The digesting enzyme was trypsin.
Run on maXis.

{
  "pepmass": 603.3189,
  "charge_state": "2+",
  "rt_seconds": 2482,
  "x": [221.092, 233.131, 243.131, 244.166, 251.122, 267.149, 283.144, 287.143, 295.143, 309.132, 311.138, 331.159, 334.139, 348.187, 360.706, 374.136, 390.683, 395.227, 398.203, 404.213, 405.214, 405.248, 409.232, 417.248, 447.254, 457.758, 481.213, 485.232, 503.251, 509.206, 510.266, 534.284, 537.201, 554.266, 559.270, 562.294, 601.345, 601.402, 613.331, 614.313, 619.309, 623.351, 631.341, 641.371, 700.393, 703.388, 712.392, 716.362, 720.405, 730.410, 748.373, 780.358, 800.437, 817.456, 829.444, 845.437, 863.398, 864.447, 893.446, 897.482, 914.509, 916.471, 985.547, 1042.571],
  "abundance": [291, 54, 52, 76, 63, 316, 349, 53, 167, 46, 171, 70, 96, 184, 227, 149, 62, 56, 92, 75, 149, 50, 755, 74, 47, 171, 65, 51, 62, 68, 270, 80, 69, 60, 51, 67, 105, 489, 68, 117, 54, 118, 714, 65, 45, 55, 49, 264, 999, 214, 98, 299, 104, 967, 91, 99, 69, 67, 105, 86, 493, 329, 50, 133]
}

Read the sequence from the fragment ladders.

The precursor appears at m/z 603.3189 with charge 2+; its neutral mass is 1204.623 Da.

The y ladder begins at 19.018 (water plus a proton) and is read from the C-terminus:
y? 510.266: +491.248 = a gap of unknown composition
y? 623.351: +113.085 = L/I
y? 720.405: +97.054 = P
y? 817.456: +97.051 = P
y? 914.509: +97.053 = P
y? 985.547: +71.038 = A
y? 1042.571: +57.024 = G
Intact peptide (MH+) less the final y ion: 163.06 = Y

From these steps alone: YGAPPPL<491.248>. Read L as L or I.

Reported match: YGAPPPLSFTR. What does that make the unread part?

SFTR accounts for the 491.248 gap (calc. 491.249).
Peptide mass: 1204.624 Da (calculated).

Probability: 99%
Peak labels:
- y4, 510.266
- y5, 623.351
- y6, 720.405
- y6²⁺, 360.706
- y7, 817.456
- y7²⁺, 409.232
- y8, 914.509
- y8²⁺, 457.758
- y9, 985.547
- y10, 1042.571
- b2, 221.092
- y7-NH3, 800.437
- y8-NH3, 897.482
- int PPLS, 395.227
- int PPPL, 405.248